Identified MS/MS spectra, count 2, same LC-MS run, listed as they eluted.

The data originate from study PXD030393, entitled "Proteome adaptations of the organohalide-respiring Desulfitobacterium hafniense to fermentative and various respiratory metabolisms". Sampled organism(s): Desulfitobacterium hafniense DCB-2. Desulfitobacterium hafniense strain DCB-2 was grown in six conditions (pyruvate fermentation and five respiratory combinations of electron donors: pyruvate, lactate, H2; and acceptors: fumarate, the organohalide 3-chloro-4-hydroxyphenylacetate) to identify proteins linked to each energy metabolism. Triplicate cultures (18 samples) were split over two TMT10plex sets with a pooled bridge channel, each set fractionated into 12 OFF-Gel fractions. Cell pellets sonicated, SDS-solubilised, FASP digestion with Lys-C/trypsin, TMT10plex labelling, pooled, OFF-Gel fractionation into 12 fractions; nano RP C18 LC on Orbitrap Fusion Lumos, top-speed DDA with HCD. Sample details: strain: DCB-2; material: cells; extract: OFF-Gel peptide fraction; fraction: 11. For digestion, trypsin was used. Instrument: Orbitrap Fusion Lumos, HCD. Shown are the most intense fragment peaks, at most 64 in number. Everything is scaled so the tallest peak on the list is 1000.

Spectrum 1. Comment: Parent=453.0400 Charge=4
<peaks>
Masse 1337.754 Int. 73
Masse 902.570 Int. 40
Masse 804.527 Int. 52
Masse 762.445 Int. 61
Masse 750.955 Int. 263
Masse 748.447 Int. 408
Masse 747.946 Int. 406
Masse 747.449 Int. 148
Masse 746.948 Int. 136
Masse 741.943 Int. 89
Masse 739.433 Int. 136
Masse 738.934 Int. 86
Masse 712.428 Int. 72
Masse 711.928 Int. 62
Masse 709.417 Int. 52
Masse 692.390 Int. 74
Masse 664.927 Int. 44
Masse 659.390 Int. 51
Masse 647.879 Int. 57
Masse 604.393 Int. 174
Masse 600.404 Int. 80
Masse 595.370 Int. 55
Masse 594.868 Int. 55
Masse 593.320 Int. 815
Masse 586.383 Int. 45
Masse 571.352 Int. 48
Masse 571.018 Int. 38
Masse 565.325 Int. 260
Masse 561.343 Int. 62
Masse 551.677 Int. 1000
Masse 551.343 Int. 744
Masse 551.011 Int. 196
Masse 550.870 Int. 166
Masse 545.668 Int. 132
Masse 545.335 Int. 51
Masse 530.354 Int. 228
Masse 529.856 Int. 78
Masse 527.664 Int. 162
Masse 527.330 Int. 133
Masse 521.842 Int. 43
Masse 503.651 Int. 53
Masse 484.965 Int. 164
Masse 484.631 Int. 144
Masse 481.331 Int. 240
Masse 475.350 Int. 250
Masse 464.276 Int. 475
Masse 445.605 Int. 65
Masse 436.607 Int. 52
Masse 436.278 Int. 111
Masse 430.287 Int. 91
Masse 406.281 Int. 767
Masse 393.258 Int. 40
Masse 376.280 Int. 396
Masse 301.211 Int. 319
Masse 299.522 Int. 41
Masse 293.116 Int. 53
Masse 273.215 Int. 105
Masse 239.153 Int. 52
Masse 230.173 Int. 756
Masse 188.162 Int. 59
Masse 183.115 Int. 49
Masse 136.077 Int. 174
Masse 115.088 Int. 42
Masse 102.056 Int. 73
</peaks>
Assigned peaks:
376.280	y_1
475.350	y_2
604.393	y_3
481.331	y_4 2+
406.281	y_6 3+
503.651	y_8 3+
301.211	b_1
464.276	b_2
593.320	b_3
692.390	b_4
445.605	b_7 3+
586.383	y_3-H2O
550.870	y_5-NH3 2+
600.404	y_6-NH3 2+
664.927	y_7-NH3 2+
594.868	b_6-NH3 2+
659.390	b_7-NH3 2+
273.215	a_1
436.278	a_2
565.325	a_3
293.116	internal YE
102.056	Imm-E
136.077	Imm-Y
230.173	whole tag
595.370	b_6-NH3 2+ M+1
Match: (+229.16)-AYEVRK(+229.16)EVK(+229.16)
Chance of being right: 98%
Matched intensity: 49% | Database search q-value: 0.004 | Protein's organism: Desulfitobacterium hafniense

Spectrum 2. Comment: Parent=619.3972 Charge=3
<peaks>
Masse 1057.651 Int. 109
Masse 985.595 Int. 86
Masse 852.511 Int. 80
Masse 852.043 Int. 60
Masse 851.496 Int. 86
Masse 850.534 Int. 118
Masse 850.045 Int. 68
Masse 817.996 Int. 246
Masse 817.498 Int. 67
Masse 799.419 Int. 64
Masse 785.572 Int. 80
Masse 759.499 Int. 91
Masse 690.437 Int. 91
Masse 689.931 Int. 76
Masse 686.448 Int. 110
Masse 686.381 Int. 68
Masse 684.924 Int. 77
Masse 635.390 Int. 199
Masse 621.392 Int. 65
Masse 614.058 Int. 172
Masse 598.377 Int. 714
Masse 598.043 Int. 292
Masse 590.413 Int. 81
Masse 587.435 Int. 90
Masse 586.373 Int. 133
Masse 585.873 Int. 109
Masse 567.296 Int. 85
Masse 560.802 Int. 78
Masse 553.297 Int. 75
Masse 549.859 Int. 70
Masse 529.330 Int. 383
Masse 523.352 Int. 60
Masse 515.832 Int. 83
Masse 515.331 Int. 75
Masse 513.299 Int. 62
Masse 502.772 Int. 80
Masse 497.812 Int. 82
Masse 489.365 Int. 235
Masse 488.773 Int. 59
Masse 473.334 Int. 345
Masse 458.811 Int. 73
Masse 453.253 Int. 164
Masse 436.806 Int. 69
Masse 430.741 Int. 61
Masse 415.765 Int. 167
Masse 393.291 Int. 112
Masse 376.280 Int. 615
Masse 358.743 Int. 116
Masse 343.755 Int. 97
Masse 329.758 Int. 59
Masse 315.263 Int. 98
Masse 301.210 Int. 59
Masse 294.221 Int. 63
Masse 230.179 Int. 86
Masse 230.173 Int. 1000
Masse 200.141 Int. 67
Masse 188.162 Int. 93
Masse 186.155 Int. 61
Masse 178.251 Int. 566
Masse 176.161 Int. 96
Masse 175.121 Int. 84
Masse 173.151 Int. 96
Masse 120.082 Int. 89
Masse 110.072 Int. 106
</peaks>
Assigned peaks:
376.280	y_1
473.334	y_2
686.448	y_4
587.435	b_1
294.221	b_1 2+
358.743	b_2 2+
415.765	b_3 2+
1057.651	b_5
529.330	b_5 2+
585.873	b_6 2+
230.173	whole tag
586.373	b_6 2+ M+1
Match: (+229.16)-K(+229.16)ENINIVNPK(+229.16)
Chance of being right: 95%
Matched intensity: 35% | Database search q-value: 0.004 | Protein's organism: Desulfitobacterium hafniense